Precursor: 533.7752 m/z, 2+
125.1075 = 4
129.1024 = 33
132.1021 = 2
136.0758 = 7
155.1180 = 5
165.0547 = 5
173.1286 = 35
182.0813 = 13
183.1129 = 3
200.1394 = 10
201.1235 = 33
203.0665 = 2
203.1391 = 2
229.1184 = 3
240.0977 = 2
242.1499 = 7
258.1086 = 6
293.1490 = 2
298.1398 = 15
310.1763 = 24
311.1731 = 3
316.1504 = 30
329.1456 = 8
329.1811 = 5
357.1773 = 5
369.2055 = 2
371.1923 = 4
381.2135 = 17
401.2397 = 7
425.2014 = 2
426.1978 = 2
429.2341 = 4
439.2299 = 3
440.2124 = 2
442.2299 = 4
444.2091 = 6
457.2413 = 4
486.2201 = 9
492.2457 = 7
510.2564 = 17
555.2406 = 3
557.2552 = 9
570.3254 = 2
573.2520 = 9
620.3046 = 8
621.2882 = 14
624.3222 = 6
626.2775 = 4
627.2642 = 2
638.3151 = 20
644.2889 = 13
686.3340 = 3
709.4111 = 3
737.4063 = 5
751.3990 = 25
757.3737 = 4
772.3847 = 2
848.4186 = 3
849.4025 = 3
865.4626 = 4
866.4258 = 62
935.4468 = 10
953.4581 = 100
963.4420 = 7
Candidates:
  LSDLQEAKY - 0.99
Modifications: none
Molecular formula: C47H75N11O17
Mass error: +1.5 ppm
Bonds covered: 8 of 8
Species: Homo sapiens
Peak labels:
953.4581  y8
866.4258  y7
173.1286  a2
201.1235  b2
316.1504  b3
751.3990  y6
310.1763  y2
638.3151  y5
381.2135  y3
510.2564  y4
298.1398  b3-18
621.2882  y5-17
182.0813  y1
200.1394  internal AK
935.4468  y8-18
486.2201  internal DLQE
329.1456  internal QEA
620.3046  y5-18
242.1499  internal LQ
492.2457  y4-18
401.2397  a4
136.0758  immonium Y
258.1086  internal QE
444.2091  internal SDLQ
357.1773  internal DLQ
329.1811  internal EAK
757.3737  b7
429.2341  b4
371.1923  internal LQE
442.2299  internal LQEA
457.2413  internal QEAK
183.1129  b2-18
229.1184  internal DL
848.4186  y7-18
311.1731  internal EAK-18
849.4025  y7-17
686.3340  b6
425.2014  y7-17^2+
293.1490  y2-17
203.0665  internal SD
240.0977  internal QE-18

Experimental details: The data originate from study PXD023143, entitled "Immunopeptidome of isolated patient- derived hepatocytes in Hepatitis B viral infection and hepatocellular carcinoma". Organism(s): Homo sapiens. The spectra come from peptides that were not subjected to protease digestion. The fragmentation method was HCD, and the measurements were made on Orbitrap Fusion Lumos.